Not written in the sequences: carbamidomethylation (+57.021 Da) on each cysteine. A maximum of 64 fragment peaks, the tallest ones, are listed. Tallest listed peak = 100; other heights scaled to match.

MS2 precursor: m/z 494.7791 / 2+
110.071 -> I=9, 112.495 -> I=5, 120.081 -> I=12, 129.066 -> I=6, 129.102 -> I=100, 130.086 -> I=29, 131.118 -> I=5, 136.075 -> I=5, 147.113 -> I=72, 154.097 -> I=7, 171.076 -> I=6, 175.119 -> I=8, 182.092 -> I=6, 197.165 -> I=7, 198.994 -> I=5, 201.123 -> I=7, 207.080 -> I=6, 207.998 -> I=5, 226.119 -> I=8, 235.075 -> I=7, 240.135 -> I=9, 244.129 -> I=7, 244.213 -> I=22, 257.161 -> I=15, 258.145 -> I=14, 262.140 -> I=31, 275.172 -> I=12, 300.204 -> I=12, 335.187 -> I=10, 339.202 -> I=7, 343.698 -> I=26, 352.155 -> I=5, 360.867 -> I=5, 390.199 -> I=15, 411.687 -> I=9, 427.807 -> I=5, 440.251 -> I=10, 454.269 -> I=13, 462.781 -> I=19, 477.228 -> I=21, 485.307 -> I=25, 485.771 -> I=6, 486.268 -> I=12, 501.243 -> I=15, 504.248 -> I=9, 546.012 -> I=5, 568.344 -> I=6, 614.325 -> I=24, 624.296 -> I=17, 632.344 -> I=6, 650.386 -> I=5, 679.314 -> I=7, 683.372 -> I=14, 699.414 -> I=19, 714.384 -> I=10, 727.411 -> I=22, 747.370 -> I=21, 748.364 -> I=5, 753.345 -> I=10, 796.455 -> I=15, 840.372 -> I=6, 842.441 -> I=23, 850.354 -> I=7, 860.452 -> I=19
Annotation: 147.113 (y1 +K), 275.172 (y2 +Q), 485.307 (y4 +PI), 632.344 (y5 +M[+15.9949]), 747.370 (y6 +D), 860.452 (y7 +L), 504.248 (b4), 714.384 (b6 +PI), 842.441 (b7 +Q), 129.102 (y1-H2O), 130.086 (y1-NH3), 257.161 (y2-H2O), 258.145 (y2-NH3), 568.344 (y5-CH4SO), 683.372 (y6-CH4SO), 796.455 (y7-CH4SO), 339.202 (b3-H2O), 440.251 (b4-CH4SO), 650.386 (b6-CH4SO), 462.781 (p-CH4SO(2+)), 485.771 (p-H2O(2+)), 486.268 (p-NH3(2+))
Sequence: KLDM[+15.9949]PIQK - 99%
Molecular formula: C43H77N11O13S
Monoisotopic mass: 987.5423 Da
Explained intensity: 50%
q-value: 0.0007
Residues whose order the peaks leave open: P5-I6

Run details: Sample from Entamoeba histolytica HM-1:IMSS. Conditions of this sample: strain: HM-1:IMSS; material: trophozoites; genotype: empty vector (pEhEx-HA mock); treatment: DSP crosslinking; medium: BIS medium; extract: anti-HA co-immunoprecipitation eluate. Peptides were generated by digestion with trypsin. MS used: Orbitrap Fusion Lumos.